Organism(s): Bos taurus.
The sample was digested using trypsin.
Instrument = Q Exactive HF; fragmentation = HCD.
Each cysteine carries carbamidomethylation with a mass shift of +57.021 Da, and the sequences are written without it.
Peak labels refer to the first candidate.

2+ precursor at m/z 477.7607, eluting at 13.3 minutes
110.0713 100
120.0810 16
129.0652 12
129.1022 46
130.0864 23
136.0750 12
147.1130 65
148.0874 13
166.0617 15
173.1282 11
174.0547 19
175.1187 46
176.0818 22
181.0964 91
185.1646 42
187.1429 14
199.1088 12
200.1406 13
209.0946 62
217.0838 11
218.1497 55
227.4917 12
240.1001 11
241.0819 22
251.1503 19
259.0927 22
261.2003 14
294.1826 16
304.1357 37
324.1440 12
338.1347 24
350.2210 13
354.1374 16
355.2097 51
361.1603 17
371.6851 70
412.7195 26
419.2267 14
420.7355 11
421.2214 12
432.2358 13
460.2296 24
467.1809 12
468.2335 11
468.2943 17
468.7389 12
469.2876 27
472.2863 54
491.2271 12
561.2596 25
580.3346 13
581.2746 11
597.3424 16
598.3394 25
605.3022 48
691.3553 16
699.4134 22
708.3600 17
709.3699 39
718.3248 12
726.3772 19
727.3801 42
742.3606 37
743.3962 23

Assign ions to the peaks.
mz,ion
147.1130,y1 +K
218.1497,y2 +A
419.2267,y4 +NS
605.3022,y5 +W
742.3606,y6 +H
371.6851,y6^2
421.2214,y7^2 +V
350.2210,b3 +LVH
129.1022,y1-18
130.0864,y1-17
200.1406,y2-18
185.1646,a2
110.0713,imm H

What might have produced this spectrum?
  LVHWNSAK (prob. 99%)

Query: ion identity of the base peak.
The peak at m/z 110.0713 belongs to imm H, i.e. the immonium ion of histidine.

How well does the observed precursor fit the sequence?
Error in ppm: -1.5 (calculated m/z 477.7614).

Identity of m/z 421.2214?
The identity of the m/z 421.2214 peak is y7^2: the last 7 residues (VHWNSAK), charge 2+.

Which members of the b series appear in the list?
b3.